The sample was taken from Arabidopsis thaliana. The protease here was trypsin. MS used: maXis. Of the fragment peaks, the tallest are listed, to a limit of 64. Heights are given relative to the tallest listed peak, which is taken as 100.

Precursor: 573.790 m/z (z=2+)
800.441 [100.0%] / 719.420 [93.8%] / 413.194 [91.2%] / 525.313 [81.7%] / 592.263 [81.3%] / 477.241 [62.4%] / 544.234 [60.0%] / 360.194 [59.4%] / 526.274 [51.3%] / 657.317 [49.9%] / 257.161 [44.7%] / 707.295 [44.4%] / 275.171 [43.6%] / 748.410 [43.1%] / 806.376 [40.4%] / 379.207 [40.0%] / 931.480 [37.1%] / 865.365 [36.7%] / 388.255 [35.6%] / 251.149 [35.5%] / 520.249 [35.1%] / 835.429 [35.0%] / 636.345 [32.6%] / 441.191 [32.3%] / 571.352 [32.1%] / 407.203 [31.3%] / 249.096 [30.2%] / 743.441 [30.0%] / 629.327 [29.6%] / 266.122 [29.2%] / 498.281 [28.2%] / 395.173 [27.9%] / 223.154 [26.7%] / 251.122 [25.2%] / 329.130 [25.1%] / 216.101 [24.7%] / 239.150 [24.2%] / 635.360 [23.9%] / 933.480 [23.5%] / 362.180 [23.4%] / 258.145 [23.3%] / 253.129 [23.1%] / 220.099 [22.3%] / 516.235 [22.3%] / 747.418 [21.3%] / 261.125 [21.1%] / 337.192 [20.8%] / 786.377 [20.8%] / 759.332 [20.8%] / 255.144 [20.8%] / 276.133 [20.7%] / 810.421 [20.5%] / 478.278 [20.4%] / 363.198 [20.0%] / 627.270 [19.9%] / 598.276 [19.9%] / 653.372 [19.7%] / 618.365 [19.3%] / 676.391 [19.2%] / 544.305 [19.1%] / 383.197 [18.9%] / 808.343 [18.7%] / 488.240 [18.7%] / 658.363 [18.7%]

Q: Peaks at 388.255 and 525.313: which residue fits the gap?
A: Observed 137.058, residue mass 137.059, matched to histidine (H).

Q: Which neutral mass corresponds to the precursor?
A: 1145.565 Da. Working: subtract the proton mass 1.00728 from the m/z, then multiply by 2.

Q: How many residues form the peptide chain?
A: Residues: 9.

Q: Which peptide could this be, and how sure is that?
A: NTMFQHIQK
Match confidence: high, 99%

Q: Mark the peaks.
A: y2-H2O = 257.161, y2-NH3 = 258.145, y2 = 275.171, b3-H2O = 329.130, internal QHI = 379.207, y3 = 388.255, internal FQH = 413.194, y4 = 525.313, internal FQHI = 526.274, internal MFQH = 544.234, y5-NH3 = 636.345, y5 = 653.372, y6 = 800.441, y7 = 931.480

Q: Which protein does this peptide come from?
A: Pyruvate decarboxylase 1 (PDC1, O82647), residues 412 to 420; it is shared, with other genes numbering 1.

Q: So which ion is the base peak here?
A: What appears at m/z 800.441 is y6, namely the last 6 residues (FQHIQK), charge 1+.

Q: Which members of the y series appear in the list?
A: y2, y3, y4, y5, y6 and y7.